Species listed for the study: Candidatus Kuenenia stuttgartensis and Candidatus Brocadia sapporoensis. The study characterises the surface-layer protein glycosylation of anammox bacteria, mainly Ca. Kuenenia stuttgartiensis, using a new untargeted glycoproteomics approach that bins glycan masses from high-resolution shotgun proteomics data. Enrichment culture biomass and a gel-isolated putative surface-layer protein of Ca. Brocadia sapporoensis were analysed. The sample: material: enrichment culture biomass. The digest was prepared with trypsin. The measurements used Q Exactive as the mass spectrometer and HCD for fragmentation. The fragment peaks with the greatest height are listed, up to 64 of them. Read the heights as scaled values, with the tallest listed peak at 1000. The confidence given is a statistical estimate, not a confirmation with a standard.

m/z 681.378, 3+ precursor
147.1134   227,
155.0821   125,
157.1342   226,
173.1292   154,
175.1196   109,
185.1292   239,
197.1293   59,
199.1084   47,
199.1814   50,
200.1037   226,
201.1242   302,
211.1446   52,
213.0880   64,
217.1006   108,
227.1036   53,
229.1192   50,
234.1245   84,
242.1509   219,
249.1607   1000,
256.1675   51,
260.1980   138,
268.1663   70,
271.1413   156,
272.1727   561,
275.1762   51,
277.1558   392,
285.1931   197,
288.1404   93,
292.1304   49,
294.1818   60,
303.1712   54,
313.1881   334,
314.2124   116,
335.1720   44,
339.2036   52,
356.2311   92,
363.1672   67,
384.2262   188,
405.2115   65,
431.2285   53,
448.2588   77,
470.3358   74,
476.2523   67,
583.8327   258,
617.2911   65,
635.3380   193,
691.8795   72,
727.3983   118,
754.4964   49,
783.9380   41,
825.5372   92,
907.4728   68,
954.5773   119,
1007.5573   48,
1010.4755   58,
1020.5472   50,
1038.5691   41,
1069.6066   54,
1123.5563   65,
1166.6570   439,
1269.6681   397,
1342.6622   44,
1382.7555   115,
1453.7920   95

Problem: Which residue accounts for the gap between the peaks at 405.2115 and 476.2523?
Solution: Between the peaks lies a gap of 71.0408, matching alanine (A), for which the residue mass is 71.0371.

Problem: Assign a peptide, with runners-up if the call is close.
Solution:
1) YLAGAIAICPDEAGRAPLIK	firm

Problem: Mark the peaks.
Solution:
249.1607  a2
1166.6570  y11
1269.6681  y12
277.1558  b2
313.1881  internal LAGA
583.8327  y11^2
185.1292  internal LA
147.1134  y1
200.1037  internal AGA
157.1342  internal LA-28
242.1509  internal LAG
635.3380  y12^2
260.1980  y2
954.5773  y9
727.3983  y14^2
1382.7555  y13
217.1006  internal IC
1453.7920  y14
288.1404  internal AIC
825.5372  y8
448.2588  a5
470.3358  y4
691.8795  y13^2
476.2523  b5
405.2115  b4
213.0880  internal PD
1069.6066  y10
211.1446  internal PL
256.1675  internal AIA
754.4964  y7
783.9380  y15^2

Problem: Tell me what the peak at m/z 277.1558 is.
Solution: Ion b2 is the peak at m/z 277.1558: the first 2 residues (YL), charge 1+.

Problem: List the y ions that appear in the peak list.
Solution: y1, y2, y4, y7, y8, y9, y10, y11, y12, y13, y14 and y15.

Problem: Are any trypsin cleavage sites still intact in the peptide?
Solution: Yes; the enzyme missed 1, after R15.

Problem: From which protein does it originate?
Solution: Putative PQQ biosynthesis protein C (pqqC, Q1PYI1, Kuenenia stuttgartiensis), residues 57 to 76.